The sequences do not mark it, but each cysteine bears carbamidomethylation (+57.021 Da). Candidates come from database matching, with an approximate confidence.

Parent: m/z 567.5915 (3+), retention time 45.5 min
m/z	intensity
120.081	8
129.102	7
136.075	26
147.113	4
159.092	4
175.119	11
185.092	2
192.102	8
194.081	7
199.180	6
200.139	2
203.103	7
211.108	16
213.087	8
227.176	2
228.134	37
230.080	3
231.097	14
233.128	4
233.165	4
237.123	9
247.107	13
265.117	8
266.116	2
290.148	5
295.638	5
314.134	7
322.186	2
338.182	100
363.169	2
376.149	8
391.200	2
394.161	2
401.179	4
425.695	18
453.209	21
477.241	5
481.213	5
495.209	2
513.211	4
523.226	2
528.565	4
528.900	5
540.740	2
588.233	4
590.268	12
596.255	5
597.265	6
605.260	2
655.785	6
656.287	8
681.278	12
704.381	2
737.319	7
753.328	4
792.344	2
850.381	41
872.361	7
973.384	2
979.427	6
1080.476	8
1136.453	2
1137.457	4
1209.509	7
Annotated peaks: Imm-Y at 136.075, y1 at 175.119, a2 at 200.139, int. TE-CO at 203.103, b2-NH3 at 211.108, int. TE-H2O at 213.087, b2 at 228.134, int. TE at 231.097, int. YT-CO at 237.123, int. YT-H2O at 247.107, int. YT at 265.117, y4^2 at 295.638, y2 at 338.182, int. YTE-H2O at 376.149, b3 at 391.200, int. YTE at 394.161, y6^2 at 425.695, y3 at 453.209, y7-H2O^2 at 481.213, int. YTET at 495.209, int. PYHN[Deamidated] at 513.211, y8^2 at 540.740, y4 at 590.268, y9-H2O^2 at 596.255, y9^2 at 605.260, y10^2 at 655.785, y10^2 isotope at 656.287, y11^2 at 737.319, y5 at 753.328, y12-H2O^2 at 792.344, y6 at 850.381, y7 at 979.427, y8 at 1080.476, y9 at 1209.509
Assignment: VQYTETEPYHN[Deamidated]YR
Estimated confidence: very strong, 99%
Could also be: none
Backbone bonds with an ion: 11 of 12; Source protein: Zinc finger CCCH domain-containing protein 18 (ZC3H18, Q86VM9); Residues: 390-402; Neutral mass: 1699.753 Da; Residues the ladder does not order: V1-Q2

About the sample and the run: In terms of species, the sample is from Homo sapiens. Experimental condition: strain: LoVo. The protein sample was treated with trypsin for digestion. Peptides were fragmented with HCD.